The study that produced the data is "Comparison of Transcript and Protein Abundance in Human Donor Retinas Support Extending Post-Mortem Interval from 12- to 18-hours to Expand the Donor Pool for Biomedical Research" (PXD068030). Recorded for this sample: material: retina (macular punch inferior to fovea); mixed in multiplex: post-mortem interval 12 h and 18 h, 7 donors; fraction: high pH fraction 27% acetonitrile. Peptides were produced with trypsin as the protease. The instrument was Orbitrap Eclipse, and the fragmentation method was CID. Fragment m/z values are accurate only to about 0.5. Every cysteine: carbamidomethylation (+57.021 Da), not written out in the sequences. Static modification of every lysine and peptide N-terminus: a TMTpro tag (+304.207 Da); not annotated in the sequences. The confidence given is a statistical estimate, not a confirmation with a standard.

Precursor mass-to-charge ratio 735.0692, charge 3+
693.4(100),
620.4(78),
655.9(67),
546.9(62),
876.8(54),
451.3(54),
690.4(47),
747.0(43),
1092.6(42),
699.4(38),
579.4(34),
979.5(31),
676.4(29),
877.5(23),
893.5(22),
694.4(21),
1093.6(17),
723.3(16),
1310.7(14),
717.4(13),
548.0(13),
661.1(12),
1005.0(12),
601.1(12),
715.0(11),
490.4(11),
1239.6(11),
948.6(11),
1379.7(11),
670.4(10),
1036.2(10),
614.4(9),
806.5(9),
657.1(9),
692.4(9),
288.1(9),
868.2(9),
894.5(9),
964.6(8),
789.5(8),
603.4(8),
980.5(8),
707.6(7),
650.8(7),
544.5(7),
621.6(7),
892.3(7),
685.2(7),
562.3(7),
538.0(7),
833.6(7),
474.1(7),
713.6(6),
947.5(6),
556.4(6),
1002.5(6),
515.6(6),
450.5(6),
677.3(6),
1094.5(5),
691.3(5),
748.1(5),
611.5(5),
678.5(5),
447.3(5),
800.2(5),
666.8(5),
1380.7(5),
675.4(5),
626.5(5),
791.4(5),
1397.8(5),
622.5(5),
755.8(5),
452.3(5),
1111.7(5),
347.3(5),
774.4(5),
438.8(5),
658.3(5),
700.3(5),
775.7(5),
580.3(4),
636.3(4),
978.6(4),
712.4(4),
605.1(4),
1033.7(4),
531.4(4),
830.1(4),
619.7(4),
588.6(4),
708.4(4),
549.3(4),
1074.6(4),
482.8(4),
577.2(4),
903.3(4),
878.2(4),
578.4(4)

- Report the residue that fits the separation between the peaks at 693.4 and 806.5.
  Observed difference: 113.1. Matching residue: leucine or isoleucine (L/I). Residue mass: 113.1.

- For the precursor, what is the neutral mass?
  2202.186 Da; that is (m/z − 1.00728) times 3.

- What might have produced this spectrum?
  MIEDGEIFASINQK
Match confidence: 99%

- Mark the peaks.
  447.3: y5++
451.3: y1
452.3: y1 13C
482.8: y6++
490.4: b6++
531.4: b2-H2O
546.9: b7++
549.3: b2
556.4: y7++
562.3: y2-NH3
579.4: y2
580.3: y2 13C
620.4: b8++
655.9: b9++
675.4: y3-H2O
676.4: y3-NH3
690.4: b10-H2O++
693.4: y3
694.4: y3 13C
699.4: b10++
747.0: b11-H2O++
755.8: b11++
789.5: y4-NH3
806.5: y4
868.2: b13-H2O++
876.8: b13++
893.5: y5
894.5: y5 13C
947.5: y6-NH3
964.6: y6
979.5: b6
980.5: b6 13C
1092.6: b7
1093.6: b7 13C
1111.7: y7
1239.6: b8
1310.7: b9
1379.7: b10-H2O
1380.7: b10-H2O 13C
1397.8: b10

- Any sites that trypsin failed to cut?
  There are none.